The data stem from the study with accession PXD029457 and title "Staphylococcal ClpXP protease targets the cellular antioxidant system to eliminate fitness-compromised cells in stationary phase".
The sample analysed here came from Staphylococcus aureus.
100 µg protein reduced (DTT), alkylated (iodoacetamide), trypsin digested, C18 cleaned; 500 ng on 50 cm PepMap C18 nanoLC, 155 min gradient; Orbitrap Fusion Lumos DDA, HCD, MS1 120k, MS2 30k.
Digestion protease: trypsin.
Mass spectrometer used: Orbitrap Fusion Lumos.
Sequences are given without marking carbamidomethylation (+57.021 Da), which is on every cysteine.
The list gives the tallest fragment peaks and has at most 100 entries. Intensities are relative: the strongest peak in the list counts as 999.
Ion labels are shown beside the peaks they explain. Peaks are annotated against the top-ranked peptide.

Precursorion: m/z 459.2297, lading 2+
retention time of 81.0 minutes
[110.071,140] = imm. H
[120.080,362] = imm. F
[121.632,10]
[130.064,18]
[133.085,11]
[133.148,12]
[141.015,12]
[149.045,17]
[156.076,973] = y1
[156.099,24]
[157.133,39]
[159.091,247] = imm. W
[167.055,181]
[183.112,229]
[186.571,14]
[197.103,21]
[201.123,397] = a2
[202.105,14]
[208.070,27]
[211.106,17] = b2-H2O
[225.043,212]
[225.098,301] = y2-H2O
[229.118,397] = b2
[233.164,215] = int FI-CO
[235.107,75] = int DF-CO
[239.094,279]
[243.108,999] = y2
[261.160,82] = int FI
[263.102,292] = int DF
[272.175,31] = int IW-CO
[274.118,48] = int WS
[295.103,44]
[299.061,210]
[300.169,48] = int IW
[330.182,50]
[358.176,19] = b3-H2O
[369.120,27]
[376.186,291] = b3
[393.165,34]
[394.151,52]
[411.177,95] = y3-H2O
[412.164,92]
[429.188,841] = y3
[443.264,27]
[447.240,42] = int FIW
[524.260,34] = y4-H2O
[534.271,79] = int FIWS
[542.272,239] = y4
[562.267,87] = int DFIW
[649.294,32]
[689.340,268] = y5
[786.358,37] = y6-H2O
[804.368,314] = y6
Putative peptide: IDFIWSH
Confidence: 0.99
Mods: none
Molecular formula: C45H60N10O11
Monoisotopic mass: 916.4443 Da
Precursor mass error: +0.6 ppm
Share of listed intensity explained: 80%
Cleavages seen: 6 of 6
From protein: Thioredoxin reductase (trxB, P66010)
Location: 195-201
Protein's organism: Staphylococcus aureus
Measured neutral mass: 916.445 Da
Termini: one end was not made by the enzyme
Residues the ladder does not order: none